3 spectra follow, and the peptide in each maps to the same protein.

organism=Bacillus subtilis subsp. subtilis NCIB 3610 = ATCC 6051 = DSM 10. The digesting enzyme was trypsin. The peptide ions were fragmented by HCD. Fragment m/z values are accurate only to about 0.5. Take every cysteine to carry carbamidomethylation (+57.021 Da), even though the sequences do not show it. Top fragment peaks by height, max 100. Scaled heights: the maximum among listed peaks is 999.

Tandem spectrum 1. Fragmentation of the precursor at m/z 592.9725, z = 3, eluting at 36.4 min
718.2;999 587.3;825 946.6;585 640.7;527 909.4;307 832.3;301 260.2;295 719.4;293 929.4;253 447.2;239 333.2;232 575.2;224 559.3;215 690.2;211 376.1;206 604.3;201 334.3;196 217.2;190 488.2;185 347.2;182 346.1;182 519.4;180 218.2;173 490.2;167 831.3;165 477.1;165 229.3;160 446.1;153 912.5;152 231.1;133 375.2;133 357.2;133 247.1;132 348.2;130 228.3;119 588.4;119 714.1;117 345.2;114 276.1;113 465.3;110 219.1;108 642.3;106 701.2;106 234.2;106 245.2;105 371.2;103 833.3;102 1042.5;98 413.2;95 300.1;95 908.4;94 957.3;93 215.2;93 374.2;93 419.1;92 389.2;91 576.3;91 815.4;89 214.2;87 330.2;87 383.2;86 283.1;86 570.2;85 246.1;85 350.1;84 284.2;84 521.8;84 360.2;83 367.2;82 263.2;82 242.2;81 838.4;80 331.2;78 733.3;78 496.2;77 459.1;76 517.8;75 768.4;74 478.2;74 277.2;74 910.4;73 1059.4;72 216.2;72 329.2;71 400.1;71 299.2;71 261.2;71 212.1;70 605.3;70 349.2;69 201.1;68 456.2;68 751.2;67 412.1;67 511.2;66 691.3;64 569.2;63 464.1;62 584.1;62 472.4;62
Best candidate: KIDMVMINNNNTELK (high)
Identified fragments: y_2 260.2, y_3 389.2, y_4 490.2, y_5 604.3, y_7 832.3, y_8 946.6, y_13²⁺ 768.4, b_3 357.2, b_4 488.2, b_7 831.3, y_3-H2O 371.2, b_5-H2O 569.2, b_5-NH3 570.2, a_3 329.2, b_2 or y_2-H2O 242.2, b_5 or b_10²⁺ 587.3, b_6 or y_6 718.2, y_9-NH3 or b_9-NH3 1042.5, y_5+i 605.3, y_7+i 833.3

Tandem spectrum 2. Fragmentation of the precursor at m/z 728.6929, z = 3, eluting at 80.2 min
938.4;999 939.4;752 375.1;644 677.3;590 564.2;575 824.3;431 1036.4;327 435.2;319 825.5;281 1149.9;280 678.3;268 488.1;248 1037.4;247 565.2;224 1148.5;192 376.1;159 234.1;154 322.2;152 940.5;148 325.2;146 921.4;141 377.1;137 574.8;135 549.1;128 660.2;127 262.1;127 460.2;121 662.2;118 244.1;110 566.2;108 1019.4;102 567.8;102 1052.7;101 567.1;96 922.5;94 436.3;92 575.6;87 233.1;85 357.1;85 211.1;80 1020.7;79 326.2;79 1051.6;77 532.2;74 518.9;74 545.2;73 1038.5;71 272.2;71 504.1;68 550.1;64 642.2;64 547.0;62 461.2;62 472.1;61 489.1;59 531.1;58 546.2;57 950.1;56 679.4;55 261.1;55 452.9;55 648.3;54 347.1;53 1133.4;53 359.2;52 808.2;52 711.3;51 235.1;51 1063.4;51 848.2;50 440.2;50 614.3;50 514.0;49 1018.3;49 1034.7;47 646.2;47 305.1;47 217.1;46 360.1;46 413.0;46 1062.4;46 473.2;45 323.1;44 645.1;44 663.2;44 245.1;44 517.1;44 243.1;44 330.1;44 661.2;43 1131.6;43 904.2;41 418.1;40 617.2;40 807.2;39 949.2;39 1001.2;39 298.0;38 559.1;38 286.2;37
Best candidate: MGWLGDFNDPINFLELFR (high)
Identified fragments: y_2 322.2, y_3 435.2, y_4 564.2, y_5 677.3, y_6 824.3, y_7 938.4, y_8 1051.6, y_9 1148.5, y_9²⁺ 574.8, b_3 375.1, b_4 488.1, b_5 545.2, b_6 660.2, b_7 807.2, b_9 1036.4, b_10 1133.4, b_3-H2O 357.1, b_6-H2O 642.2, a_3 347.1, b_8 or y_7-NH3 921.4, b_3+i 376.1, y_3+i 436.3, b_4+i 489.1, y_4+i 565.2, b_6+i 661.2, y_5+i 678.3, y_7+i 939.4, b_9+i 1037.4

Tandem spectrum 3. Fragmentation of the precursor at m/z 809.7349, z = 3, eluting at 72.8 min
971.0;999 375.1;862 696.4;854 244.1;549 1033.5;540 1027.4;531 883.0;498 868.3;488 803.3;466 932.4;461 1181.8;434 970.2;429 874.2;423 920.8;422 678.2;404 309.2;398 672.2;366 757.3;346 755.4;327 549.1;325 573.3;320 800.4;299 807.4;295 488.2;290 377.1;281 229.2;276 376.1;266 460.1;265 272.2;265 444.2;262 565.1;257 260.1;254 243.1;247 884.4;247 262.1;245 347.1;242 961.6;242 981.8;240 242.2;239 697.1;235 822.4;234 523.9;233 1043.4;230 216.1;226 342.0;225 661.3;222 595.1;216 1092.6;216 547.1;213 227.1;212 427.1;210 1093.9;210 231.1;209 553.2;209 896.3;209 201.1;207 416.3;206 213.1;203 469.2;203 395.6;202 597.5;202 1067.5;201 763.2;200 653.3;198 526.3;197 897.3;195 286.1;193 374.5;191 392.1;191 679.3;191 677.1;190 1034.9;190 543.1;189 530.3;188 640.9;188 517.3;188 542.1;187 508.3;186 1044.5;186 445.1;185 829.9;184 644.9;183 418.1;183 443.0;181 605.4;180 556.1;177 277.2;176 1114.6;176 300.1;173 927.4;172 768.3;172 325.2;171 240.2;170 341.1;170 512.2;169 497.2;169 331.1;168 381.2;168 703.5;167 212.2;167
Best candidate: MGWLGDFNDPINFLELFRDK (high)
Identified fragments: y_2 262.1, y_3 418.1, y_5 678.2, y_8 1067.5, y_9 1181.8, y_11²⁺ 696.4, y_14²⁺ 884.4, y_16²⁺ 971.0, y_17²⁺ 1027.4, b_3 375.1, b_4 488.2, b_16²⁺ 932.4, a_3 347.1, y_6 or b_7 807.4, b_3+i 376.1, y_5+i 679.3

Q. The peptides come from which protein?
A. Oligopeptide-binding protein OppA (oppA, P24141).

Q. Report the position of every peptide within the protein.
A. KIDMVMINNNNTELK (247-261), MGWLGDFNDPINFLELFR (444-461), MGWLGDFNDPINFLELFRDK (444-463).

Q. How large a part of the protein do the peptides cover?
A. covered=35; length=545 residues; coverage=6%